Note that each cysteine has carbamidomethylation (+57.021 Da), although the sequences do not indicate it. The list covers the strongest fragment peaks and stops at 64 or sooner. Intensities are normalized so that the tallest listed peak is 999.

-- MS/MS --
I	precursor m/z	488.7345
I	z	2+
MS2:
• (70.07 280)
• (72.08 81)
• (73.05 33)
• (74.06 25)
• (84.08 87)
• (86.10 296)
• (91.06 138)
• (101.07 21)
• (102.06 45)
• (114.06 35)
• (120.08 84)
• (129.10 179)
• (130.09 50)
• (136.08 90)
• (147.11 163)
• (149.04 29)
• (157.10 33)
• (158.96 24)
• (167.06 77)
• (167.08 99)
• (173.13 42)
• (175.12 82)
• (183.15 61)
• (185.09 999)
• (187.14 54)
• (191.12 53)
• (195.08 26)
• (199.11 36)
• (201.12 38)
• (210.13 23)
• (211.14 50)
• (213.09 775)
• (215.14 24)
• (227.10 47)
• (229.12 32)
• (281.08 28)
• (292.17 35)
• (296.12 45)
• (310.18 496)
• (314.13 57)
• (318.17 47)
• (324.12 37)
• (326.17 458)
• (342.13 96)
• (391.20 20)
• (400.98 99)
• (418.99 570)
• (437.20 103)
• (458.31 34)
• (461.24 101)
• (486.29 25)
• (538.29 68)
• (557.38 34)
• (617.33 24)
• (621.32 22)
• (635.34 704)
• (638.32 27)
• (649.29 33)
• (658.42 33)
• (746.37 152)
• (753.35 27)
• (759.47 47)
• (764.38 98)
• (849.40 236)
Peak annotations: 185.09 = a2; 213.09 = b2; 635.34 = y5; 310.18 = y2; 326.17 = internal PLD; 86.10 = immonium L/I; 70.07 = immonium P; 129.10 = y1-H2O; 147.11 = y1; 746.37 = y6-H2O; 764.38 = y6; 342.13 = b3; 136.08 = immonium Y; 84.08 = immonium K-NH3; 538.29 = y4; 183.15 = internal PL-CO; 314.13 = a3; 130.09 = y1-NH3; 211.14 = internal PL; 227.10 = internal EP; 318.17 = y5++; 102.06 = immonium E; 201.12 = internal LD-CO; 324.12 = b3-H2O; 199.11 = internal EP-CO; 292.17 = y2-H2O; 114.06 = a1; 229.12 = internal LD; 195.08 = b2-H2O; 617.33 = y5-H2O
Candidate: (+26)-DAEPLDYK 70%

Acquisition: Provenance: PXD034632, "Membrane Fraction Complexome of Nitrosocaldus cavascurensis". The origin of the sample is Candidatus Nitrosocaldus cavascurensis. Experimental condition: material: cell membrane fraction; medium: freshwater medium with 1 mM ammonium chloride and 1 mM pyruvate; setting: bioreactor batch culture at 68 °C, pH 7.0; extract: n-dodecyl-beta-D-maltoside solubilized membrane proteins, blue-native PAGE gel bands. Proteolysis was carried out with trypsin. What were the spectra measured on? Q Exactive HF. These are deconvoluted peaks, so an ion of higher charge, the precursor included, can appear at its 1+ m/z.